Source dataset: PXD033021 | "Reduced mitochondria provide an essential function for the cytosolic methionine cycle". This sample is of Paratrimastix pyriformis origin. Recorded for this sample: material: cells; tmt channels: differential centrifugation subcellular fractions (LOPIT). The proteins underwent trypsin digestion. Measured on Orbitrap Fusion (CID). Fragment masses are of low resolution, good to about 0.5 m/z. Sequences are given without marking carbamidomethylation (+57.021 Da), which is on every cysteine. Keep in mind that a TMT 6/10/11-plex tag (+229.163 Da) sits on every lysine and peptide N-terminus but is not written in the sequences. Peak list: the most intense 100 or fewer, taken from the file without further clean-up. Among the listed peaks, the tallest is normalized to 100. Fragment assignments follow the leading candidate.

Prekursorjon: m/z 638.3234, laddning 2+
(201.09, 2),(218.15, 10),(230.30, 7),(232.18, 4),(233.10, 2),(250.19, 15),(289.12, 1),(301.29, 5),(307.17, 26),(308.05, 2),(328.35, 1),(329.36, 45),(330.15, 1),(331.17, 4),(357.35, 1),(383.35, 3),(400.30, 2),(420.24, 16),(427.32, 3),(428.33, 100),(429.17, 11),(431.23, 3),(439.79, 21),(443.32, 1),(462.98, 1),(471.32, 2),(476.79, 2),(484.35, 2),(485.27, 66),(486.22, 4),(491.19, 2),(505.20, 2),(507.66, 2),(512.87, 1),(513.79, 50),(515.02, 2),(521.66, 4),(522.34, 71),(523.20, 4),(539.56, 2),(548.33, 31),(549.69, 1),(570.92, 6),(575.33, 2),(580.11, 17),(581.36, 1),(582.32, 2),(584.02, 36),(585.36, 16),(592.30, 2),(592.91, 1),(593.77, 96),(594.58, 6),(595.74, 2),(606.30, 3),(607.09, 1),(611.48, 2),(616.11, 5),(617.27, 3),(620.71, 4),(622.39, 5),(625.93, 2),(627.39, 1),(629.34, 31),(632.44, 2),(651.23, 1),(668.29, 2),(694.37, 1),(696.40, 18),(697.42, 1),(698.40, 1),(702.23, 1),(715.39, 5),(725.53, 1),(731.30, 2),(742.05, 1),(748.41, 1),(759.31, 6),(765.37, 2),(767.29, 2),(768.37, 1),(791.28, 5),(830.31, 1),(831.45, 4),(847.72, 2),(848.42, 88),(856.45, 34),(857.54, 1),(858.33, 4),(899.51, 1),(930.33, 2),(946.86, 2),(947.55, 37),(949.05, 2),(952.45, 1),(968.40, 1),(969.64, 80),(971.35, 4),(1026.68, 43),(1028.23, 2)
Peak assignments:
  250.19 y_2 +CA
  307.17 y_3 +G
  420.24 y_4 +L
  580.11 y_5 +C
  791.28 y_7 +PN
  848.42 y_8 +G
  947.55 y_9 +V
  329.36 b_1 +V
  428.33 b_2 +V
  485.27 b_3 +G
  696.40 b_5 +PN
  856.45 b_6 +C
  969.64 b_7 +L
  1026.68 b_8 +G
  232.18 y_2-H2O
  831.45 y_8-NH3
  301.29 a_1
  400.30 a_2
  629.34 prec-H2O^2
  429.17 b_2 isotope
  486.22 b_3 isotope
  697.42 b_5 isotope
  857.54 b_6 isotope
Sequences that fit: {"VVGPNCLGCA": "confident"}
Chemical formula: C50[13C]4H91N14[15N]O16S2
Calculated monoisotopic mass: 1274.6314 Da
Mass error: +0.6 ppm
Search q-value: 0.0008
Measured neutral mass: 1274.632 Da